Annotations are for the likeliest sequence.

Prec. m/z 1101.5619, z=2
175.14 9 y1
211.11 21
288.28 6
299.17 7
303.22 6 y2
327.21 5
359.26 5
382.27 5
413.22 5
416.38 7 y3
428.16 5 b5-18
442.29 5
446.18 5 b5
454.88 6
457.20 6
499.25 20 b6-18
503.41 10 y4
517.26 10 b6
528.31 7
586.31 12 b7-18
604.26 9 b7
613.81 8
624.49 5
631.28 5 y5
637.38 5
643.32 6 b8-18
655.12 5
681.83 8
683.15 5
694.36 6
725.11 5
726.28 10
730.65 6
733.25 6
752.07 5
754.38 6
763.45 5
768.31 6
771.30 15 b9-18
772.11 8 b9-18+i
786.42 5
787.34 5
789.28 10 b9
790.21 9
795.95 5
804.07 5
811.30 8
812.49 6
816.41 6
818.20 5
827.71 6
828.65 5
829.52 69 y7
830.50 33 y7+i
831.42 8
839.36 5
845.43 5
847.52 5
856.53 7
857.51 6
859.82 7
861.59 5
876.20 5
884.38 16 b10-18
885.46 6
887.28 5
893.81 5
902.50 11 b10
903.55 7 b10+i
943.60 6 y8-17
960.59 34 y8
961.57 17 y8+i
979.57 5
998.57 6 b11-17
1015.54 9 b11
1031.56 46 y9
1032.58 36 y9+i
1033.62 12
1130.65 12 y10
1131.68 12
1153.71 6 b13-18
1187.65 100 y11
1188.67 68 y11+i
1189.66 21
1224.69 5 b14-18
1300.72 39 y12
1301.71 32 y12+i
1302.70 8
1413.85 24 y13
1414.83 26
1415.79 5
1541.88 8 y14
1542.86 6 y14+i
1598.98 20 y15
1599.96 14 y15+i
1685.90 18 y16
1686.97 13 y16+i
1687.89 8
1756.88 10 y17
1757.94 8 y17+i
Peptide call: GTDTAASGQLIGVAMPTQSLQR
Match confidence: firm, 99%
Modifications: none | Chemical formula: C91H156N28O33S | Calculated monoisotopic mass: 2201.1110 Da | Precursor error: -0.8 ppm | Share of listed intensity explained: 67% | Backbone bonds with an ion: 16 of 21 | Taxon: Ruminiclostridium cellulolyticum | Measured neutral mass: 2201.109 Da | Residues the ladder does not order: G1-A5, P16-T17

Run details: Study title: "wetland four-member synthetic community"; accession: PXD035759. Peptides were generated by digestion with trypsin. The peptide ions were fragmented by HCD; the mass spectrometer was LTQ Orbitrap Elite. Low-resolution MS/MS; allow 0.5 m/z on fragment masses.